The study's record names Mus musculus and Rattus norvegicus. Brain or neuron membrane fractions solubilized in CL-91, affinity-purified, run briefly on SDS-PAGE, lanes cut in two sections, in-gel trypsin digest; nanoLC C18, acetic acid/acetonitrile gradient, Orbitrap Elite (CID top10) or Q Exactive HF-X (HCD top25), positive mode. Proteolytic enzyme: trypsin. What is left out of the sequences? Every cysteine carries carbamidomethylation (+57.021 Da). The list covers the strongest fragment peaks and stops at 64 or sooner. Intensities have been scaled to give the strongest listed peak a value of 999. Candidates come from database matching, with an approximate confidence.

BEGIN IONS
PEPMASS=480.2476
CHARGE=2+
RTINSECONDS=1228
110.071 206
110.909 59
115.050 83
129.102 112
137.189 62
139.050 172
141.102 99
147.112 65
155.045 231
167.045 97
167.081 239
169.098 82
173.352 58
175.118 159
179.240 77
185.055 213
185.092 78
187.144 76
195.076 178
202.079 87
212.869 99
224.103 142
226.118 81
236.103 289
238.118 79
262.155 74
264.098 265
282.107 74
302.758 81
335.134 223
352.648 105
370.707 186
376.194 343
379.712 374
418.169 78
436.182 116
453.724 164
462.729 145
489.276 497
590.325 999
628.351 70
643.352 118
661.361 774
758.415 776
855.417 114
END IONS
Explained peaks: internal PA-CO 141.102, internal SP-H2O 167.081, internal PA 169.098, y(1) 175.118, b(2)-NH3 185.055, internal SP 185.092, b(2) 202.079, y(2) 262.155, b(3)-NH3 282.107, y(7)-H2O(2+) 370.707, y(3) 376.194, y(7)(2+) 379.712, y(4) 489.276, y(5) 590.325, y(6)-H2O 643.352, y(6) 661.361, y(7) 758.415
Proposed peptides:
- NSPATLNSR 99%
Mods: none
Theoretical neutral mass: 958.4832 Da
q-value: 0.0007
Peptide ends: one end was not made by the enzyme
Residues whose order the peaks leave open: N1-S2